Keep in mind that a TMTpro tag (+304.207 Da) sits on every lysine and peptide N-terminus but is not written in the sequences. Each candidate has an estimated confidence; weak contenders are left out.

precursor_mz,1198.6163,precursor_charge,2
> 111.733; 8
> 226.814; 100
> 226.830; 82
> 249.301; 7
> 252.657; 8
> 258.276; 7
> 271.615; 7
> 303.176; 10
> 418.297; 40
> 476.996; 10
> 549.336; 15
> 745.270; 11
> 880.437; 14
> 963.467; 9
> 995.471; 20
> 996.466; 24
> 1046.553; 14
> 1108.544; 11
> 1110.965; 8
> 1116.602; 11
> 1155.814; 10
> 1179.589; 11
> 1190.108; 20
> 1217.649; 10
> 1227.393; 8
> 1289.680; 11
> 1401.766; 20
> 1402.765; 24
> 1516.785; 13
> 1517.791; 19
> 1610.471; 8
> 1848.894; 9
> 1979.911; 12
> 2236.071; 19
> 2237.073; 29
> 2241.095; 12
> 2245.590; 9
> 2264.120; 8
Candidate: LMSEDDLATAGTILSAAEQR
Conf.: 0.90
PTMs: only the fixed ones
Elemental formula: C94[13C]7H171N25[15N]2O37S
Calculated monoisotopic mass: 2395.2225 Da
Precursor error: -1.9 ppm
Share of listed intensity explained: 39%
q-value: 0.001
Taxon: Bdellovibrio bacteriovorus
Residues whose order the peaks leave open: S3-D5, A10-E18, Q19-R20
Ion assignments:
> 111.733; 8 <?>
> 226.814; 100 <?>
> 226.830; 82 <?>
> 249.301; 7 <?>
> 252.657; 8 <?>
> 258.276; 7 <?>
> 271.615; 7 <?>
> 303.176; 10 <y2+>
> 418.297; 40 <b1+>
> 476.996; 10 <?>
> 549.336; 15 <b2+>
> 745.270; 11 <?>
> 880.437; 14 <b5+>
> 963.467; 9 <?>
> 995.471; 20 <b6+>
> 996.466; 24 <b6+ M+1>
> 1046.553; 14 <?>
> 1108.544; 11 <b7+>
> 1110.965; 8 <?>
> 1116.602; 11 <y11+>
> 1155.814; 10 <?>
> 1179.589; 11 <b8+>
> 1190.108; 20 <parent-NH3++>
> 1217.649; 10 <y12+>
> 1227.393; 8 <?>
> 1289.680; 11 <?>
> 1401.766; 20 <y14+>
> 1402.765; 24 <y14+ M+1>
> 1516.785; 13 <y15+>
> 1517.791; 19 <y15+ M+1>
> 1610.471; 8 <?>
> 1848.894; 9 <?>
> 1979.911; 12 <?>
> 2236.071; 19 <?>
> 2237.073; 29 <?>
> 2241.095; 12 <?>
> 2245.590; 9 <?>
> 2264.120; 8 <?>

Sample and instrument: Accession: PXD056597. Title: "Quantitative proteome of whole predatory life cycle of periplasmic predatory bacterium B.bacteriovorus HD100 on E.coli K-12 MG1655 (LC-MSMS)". The sample is from Bdellovibrio bacteriovorus HD100. Sample details: strain: HD100 and K-12 MG1655; material: cell pellet; genotype: wild type; medium: Ca/HEPES buffer. Proteolysis was carried out with trypsin. The mass spectrometer used for acquisition was Orbitrap Fusion Lumos.